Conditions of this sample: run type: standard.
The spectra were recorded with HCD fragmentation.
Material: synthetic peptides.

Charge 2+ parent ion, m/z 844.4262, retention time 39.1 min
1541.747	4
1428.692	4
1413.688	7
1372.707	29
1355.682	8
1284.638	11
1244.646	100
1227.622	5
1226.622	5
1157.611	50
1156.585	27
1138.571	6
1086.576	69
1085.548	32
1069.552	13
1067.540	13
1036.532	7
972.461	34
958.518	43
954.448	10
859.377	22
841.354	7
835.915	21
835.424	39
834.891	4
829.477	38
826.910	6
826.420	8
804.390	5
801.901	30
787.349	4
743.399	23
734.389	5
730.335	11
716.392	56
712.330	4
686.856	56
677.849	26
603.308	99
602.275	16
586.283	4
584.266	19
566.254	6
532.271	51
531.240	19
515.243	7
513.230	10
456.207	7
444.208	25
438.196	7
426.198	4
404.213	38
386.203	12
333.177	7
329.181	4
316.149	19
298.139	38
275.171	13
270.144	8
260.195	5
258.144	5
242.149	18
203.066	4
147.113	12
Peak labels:
- 147.113: y1
- 275.171: y2
- 404.213: y3
- 532.271: y4
- 603.308: y5
- 716.392: y6
- 829.477: y7
- 958.518: y8
- 1086.576: y9
- 1157.611: y10
- 1244.646: y11
- 1372.707: y12
- 686.856: y12^2
- 743.399: y13^2
- 203.066: b2
- 316.149: b3
- 444.208: b4
- 531.240: b5
- 602.275: b6
- 730.335: b7
- 859.377: b8
- 972.461: b9
- 1085.548: b10
- 1156.585: b11
- 1284.638: b12
- 1413.688: b13
- 1541.747: b14
- 258.144: y2-NH3
- 386.203: y3-H2O
- 515.243: y4-NH3
- 586.283: y5-NH3
- 1069.552: y9-NH3
- 1227.622: y11-NH3
- 1355.682: y12-NH3
- 677.849: y12-H2O^2
- 734.389: y13-H2O^2
- 298.139: b3-H2O
- 426.198: b4-H2O
- 513.230: b5-H2O
- 584.266: b6-H2O
- 712.330: b7-H2O
- 954.448: b9-H2O
- 1067.540: b10-H2O
- 1138.571: b11-H2O
- 835.424: prec-H2O^2
- 835.915: prec-NH3^2
- 242.149: int. IQ
- 329.181: int. SIQ
Best match: DSIQSAQELLAQEQK - 99%
Modifications: none
Calculated mass: 1686.8424 Da
Error: -2.7 ppm
Intensity explained: 91%
Backbone bonds with an ion: 13 of 14
Neutral mass: 1686.838 Da
Residues the ladder does not order: D1-S2